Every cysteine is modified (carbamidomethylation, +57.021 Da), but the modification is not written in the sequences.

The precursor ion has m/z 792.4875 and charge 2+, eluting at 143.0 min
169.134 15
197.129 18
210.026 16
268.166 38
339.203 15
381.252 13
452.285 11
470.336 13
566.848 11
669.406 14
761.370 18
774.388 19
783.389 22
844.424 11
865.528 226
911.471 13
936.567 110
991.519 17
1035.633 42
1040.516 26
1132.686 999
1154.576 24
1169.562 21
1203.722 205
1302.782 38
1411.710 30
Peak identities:
  669.406 y7
  865.528 y9 +PV
  936.567 y10 +A
  1035.633 y11 +V
  1132.686 y12 +P
  566.848 y12²⁺
  1203.722 y13 +A
  1302.782 y14 +V
  381.252 b4
  452.285 b5 +A
  169.134 internal PV-CO
  197.129 internal PV
  268.166 internal APV
  339.203 internal APVA
Top hit: LAPVAPVAPVGLAGPVR (0.90)
PTMs: none
Elemental formula: C74H126N20O18
Calculated monoisotopic mass: 1582.9559 Da
Mass error: +2.9 ppm
Protein: Sm protein B (BN1205_007500, A0A125YHJ8)
Location: 120-136
Organism: Toxoplasma gondii
Neutral mass: 1582.960 Da
Termini: one end was not made by the enzyme

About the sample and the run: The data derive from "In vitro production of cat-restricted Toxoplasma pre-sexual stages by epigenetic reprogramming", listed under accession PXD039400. The study's record names Homo sapiens and Toxoplasma gondii RH. Cleaved with trypsin. These spectra were measured on Q Exactive HF.